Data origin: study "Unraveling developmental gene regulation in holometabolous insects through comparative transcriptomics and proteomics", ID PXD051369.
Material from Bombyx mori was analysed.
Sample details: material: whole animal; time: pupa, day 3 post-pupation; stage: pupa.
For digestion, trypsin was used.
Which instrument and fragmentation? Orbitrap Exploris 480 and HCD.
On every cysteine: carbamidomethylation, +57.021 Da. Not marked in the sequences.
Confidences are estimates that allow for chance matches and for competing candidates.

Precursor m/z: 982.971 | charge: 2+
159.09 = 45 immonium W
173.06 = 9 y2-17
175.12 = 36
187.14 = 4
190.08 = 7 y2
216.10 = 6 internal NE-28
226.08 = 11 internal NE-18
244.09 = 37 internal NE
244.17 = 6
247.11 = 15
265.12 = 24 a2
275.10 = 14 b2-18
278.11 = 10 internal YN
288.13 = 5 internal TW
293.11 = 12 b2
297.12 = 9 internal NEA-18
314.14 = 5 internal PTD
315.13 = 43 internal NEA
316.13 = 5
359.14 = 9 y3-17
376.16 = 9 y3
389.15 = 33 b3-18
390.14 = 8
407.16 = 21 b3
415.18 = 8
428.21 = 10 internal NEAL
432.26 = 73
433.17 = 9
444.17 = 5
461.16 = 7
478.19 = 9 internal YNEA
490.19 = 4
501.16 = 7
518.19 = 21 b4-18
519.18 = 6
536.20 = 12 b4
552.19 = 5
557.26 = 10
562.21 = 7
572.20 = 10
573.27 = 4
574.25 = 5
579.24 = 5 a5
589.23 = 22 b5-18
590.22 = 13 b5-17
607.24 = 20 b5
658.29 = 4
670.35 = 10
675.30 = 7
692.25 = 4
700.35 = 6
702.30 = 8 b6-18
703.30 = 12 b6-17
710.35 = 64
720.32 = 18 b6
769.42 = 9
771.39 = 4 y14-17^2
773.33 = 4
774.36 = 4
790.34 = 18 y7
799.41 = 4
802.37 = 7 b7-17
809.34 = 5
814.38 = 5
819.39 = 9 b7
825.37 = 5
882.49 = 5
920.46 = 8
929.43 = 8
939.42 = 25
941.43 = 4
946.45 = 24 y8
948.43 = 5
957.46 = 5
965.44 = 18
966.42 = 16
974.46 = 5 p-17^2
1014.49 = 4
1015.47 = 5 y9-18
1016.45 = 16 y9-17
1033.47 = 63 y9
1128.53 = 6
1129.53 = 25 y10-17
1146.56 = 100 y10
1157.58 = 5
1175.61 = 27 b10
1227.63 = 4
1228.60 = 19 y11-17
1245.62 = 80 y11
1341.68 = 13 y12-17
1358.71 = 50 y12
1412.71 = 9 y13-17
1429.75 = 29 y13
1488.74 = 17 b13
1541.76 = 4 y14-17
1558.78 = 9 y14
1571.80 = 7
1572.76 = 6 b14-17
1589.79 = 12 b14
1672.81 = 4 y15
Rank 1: EYNEALVLSRPTDTWGN
Assignment confidence: 99%
Close rivals: none
Mods: none | Elemental formula: C86H129N23O30 | Monoisotopic mass: 1963.9276 Da | Cleavages seen: 12 of 16 | Source protein: 30K protein 3 (H9B436) | Position in protein: 215-231 | Order taken from the database: E1-Y2, P11-D13, G16-N17